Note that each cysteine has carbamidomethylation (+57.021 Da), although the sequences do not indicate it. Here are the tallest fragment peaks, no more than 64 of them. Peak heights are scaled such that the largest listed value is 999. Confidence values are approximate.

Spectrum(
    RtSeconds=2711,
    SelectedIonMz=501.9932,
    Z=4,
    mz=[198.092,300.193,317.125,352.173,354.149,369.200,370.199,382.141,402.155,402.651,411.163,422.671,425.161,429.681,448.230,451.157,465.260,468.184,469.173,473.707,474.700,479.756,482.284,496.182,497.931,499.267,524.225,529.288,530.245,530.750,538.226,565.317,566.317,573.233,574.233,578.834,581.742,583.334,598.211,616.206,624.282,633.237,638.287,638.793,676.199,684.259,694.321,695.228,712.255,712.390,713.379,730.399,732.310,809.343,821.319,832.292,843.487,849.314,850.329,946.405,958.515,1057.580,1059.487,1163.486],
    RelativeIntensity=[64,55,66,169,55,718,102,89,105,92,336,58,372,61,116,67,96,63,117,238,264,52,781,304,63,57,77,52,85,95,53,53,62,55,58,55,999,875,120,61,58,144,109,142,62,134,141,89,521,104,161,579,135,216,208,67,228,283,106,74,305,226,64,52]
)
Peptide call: SEHDENHVVDLFTLHGR
Conf.: 99%
Runners-up: none
PTMs: none
Chemical formula: C86H129N27O29
Theoretical neutral mass: 2003.9450 Da
Error: -0.6 ppm
Cleavages seen: 11 of 16
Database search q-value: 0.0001
Neutral mass: 2003.944 Da
Fragment assignments: y3-NH3 352.173, y3 369.200, b7²⁺ 425.161, b4-H2O 451.157, y4-NH3 465.260, b4 469.173, b8²⁺ 474.700, y8²⁺ 479.756, y4 482.284, int. HDEN 496.182, int. FTLH 499.267, b9²⁺ 524.225, y9²⁺ 529.288, y5-H2O 565.317, b10-NH3²⁺ 573.233, y10²⁺ 578.834, b10²⁺ 581.742, y5 583.334, b5 598.211, b11²⁺ 638.287, b11²⁺ isotope 638.793, a6 684.259, b6-NH3 695.228, b6 712.255, y6-H2O 712.390, y6-NH3 713.379, y6 730.399, a7 821.319, b7-NH3 832.292, y7 843.487, b7 849.314, y8 958.515, y9 1057.580

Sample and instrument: The sample originates from Adineta vaga. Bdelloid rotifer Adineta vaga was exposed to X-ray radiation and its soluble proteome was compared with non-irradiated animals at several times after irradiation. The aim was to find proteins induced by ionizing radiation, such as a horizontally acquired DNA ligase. Sample details: material: whole animal soluble protein extract. Enzymatic digestion was performed using trypsin. MS used: timsTOF Pro.